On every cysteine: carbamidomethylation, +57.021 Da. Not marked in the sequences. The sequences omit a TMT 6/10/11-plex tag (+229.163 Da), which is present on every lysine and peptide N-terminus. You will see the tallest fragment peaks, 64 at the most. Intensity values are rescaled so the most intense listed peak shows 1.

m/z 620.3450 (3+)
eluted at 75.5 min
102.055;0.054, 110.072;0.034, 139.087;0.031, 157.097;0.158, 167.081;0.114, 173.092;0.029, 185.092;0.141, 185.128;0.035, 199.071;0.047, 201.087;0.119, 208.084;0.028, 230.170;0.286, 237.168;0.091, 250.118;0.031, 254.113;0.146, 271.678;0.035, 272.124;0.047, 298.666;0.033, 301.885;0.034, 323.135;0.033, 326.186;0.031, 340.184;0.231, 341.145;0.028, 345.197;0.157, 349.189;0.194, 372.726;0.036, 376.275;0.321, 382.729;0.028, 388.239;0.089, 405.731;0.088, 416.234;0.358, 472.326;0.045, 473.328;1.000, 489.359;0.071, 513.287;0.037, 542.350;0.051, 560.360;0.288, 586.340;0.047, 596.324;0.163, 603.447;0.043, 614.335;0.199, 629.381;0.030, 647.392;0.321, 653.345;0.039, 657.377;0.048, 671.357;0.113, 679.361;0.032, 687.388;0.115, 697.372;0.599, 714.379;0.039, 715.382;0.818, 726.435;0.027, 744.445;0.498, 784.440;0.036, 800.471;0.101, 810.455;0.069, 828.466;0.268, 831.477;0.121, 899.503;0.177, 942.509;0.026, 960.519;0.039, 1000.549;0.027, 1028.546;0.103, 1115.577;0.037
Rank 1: DAPTTLAESPSSPK [high, 99%]
PTMs: only the fixed ones; Molecular formula: C75[13C]8H137N17[15N]2O28; Calculated monoisotopic mass: 1858.0090 Da; Explained intensity: 85%; Bonds covered: 13 of 13; Stretches of unproven order: none
Ions assigned: y2 (473.328), b5 (715.382), b5-H2O (697.372), y5 (744.445), b2 (416.234), y4 (647.392), y1 (376.275), y3 (560.360), tag ion (230.170), b6 (828.466), b4 (614.335), b7 (899.503), b4-H2O (596.324), internal SP-CO (157.097), b1 (345.197), internal SPS-H2O (254.113), internal SP (185.092), y6 (831.477), internal AE (201.087), a5 (687.388), internal SP-H2O (167.081), b8 (1028.546), a6 (800.471), y2^2+ (237.168), a2 (388.239), b6-H2O (810.455), Imm-E (102.055), y3-H2O (542.350), a4 (586.340), internal SPS (272.124), y7 (960.519), b9 (1115.577), b3 (513.287), y5^2+ (372.726), internal LA (185.128), y3-H2O^2+ (271.678), y4-H2O (629.381), internal AE-CO (173.092), a8 (1000.549), y5-H2O (726.435), y7-H2O (942.509)

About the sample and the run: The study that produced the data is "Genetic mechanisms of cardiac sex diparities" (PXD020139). The sample is from Mus musculus. Recorded for this sample: material: heart; mixed conditions: sexes and strains or genotypes in one TMT set; fraction: 3. Enzyme used for proteolysis: trypsin. Tandem mass spectra were obtained on Q Exactive HF by means of HCD fragmentation.